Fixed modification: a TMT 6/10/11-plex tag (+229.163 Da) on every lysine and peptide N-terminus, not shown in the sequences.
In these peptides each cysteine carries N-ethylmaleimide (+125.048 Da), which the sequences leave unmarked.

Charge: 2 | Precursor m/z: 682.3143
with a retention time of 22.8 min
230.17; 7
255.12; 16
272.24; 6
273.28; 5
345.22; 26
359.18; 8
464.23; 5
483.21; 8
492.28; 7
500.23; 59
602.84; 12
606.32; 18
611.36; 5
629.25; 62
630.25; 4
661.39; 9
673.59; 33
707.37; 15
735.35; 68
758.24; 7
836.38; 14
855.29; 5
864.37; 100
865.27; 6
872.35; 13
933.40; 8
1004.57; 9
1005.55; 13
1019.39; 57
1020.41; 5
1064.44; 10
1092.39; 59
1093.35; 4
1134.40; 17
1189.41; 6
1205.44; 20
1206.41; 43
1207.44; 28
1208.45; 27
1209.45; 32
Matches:
#1 DFNEECPR (prob. 99%)
PTMs: only the fixed ones | Calculated mass: 1362.6077 Da | Error: +4.6 ppm | Explained intensity: 72% | Backbone bonds with an ion: 7 of 7 | Source protein: Scaffold protein ILK (Ilk, O55222) | Residues: 234-241 | Taxon: Mus musculus | Stretches of unproven order: none
What each peak is:
272.24 → y2
500.23 → y3
629.25 → y4
758.24 → y5
872.35 → y6
1019.39 → y7
345.22 → b1
492.28 → b2
606.32 → b3
735.35 → b4
864.37 → b5
1092.39 → b6
1189.41 → b7
255.12 → y2-NH3
483.21 → y3-NH3
611.36 → y4-H2O
855.29 → y6-NH3
464.23 → a2
707.37 → a4
836.38 → a5
1064.44 → a6
673.59 → precursor-H2O++
630.25 → y4 iso1
865.27 → b5 iso1
1020.41 → y7 iso1
1093.35 → b6 iso1

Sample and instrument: Organism(s): Mus musculus. The enzyme used for digestion was trypsin. The fragmentation method was CID, and the measurements were made on LTQ Orbitrap Velos. Fragment m/z values are accurate only to about 0.5.